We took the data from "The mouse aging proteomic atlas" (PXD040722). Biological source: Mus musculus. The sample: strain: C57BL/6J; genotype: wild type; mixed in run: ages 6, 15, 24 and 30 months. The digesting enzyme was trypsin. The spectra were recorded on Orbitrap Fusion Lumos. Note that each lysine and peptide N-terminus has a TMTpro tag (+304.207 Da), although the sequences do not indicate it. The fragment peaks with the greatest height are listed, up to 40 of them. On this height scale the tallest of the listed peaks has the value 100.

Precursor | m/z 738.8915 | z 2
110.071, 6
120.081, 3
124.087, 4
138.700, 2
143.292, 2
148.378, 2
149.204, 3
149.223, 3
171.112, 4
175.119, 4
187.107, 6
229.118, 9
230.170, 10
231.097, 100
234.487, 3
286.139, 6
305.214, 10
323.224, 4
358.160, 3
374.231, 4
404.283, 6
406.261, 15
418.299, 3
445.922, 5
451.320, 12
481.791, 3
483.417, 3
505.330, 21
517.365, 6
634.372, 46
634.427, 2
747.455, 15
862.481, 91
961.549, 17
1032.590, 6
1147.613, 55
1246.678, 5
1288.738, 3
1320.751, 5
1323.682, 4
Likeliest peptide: TVELDVADVPD (prob. 99%)
Molecular formula: C58[13C]7H106N12[15N]2O24
Precursor error: +0.3 ppm
Share of listed intensity explained: 79%
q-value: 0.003
Organism: Mus musculus
Observed mass: 1475.768 Da
Termini: one end was not made by the enzyme
Residues whose order the peaks leave open: P10-D11
Peak identities:
  171.112 int(VA)
  229.118 int(VE)
  231.097 y2
  286.139 int(DVA)
  305.214 intact tag
  358.160 int(ELD)
  406.261 b1
  505.330 b2
  634.372 b3
  747.455 b4
  862.481 b5
  961.549 b6
  1032.590 b7
  1147.613 b8
  1246.678 b9